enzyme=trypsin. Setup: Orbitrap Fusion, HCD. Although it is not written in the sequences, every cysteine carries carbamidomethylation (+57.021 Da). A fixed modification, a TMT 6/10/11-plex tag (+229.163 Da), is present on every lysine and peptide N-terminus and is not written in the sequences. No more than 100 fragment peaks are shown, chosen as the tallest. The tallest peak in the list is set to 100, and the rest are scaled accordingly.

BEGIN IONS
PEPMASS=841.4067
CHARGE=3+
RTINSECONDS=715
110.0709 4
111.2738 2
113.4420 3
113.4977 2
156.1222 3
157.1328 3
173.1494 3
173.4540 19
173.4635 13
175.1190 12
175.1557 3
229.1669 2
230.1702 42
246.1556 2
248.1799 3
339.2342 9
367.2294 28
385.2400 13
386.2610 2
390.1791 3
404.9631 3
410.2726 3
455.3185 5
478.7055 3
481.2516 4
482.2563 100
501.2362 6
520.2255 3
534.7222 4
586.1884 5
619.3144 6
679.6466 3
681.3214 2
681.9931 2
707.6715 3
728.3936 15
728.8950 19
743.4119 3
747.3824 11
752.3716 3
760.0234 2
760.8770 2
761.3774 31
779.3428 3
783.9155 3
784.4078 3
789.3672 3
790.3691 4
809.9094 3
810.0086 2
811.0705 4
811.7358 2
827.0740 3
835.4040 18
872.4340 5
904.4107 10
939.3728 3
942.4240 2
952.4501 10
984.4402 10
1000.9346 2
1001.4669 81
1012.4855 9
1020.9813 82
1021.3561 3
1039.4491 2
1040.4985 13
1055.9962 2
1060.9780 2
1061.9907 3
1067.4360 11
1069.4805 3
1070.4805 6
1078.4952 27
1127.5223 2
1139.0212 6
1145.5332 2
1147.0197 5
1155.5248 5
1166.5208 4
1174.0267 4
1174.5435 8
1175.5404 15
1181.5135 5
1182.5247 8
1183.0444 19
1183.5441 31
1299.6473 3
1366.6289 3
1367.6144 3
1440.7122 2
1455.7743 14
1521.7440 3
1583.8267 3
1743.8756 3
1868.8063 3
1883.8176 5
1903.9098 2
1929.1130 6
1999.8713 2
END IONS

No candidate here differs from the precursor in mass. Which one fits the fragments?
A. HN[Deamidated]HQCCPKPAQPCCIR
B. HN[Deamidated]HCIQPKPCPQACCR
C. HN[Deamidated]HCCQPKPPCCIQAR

Result: C, HN[Deamidated]HCCQPKPPCCIQAR. Looking at matched b and y ions, we get 19 for A, 13 for B and 26 for C.

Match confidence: confident
Peaks accounted for: 110.0709 [H immonium]; 175.1190 [y1]; 230.1702 [cleaved tag]; 246.1556 [y2]; 339.2342 [a1]; 367.2294 [b1]; 390.1791 [b4^2]; 455.3185 [internal PK]; 482.2563 [b2]; 501.2362 [y8^2]; 586.1884 [internal HCCQ]; 619.3144 [b3]; 728.3936 [y10^2]; 728.8950 [y10^2 iso1]; 743.4119 [internal CQPK]; 752.3716 [b8-18^2]; 761.3774 [b8^2]; 779.3428 [b4]; 783.9155 [y11-17^2]; 809.9094 [b9^2]; 835.4040 [prec-18^3]; 872.4340 [y12^2]; 904.4107 [y7]; 939.3728 [b5]; 952.4501 [y13^2]; 984.4402 [y8-17]; 1001.4669 [y8]; 1020.9813 [y14^2]; 1067.4360 [b6]; 1078.4952 [y15^2]; 1139.0212 [b14^2]; 1174.5435 [b15^2]; 1455.7743 [y10]; 1521.7440 [b8]; 1583.8267 [y11]; 1743.8756 [y12]; 1903.9098 [y13]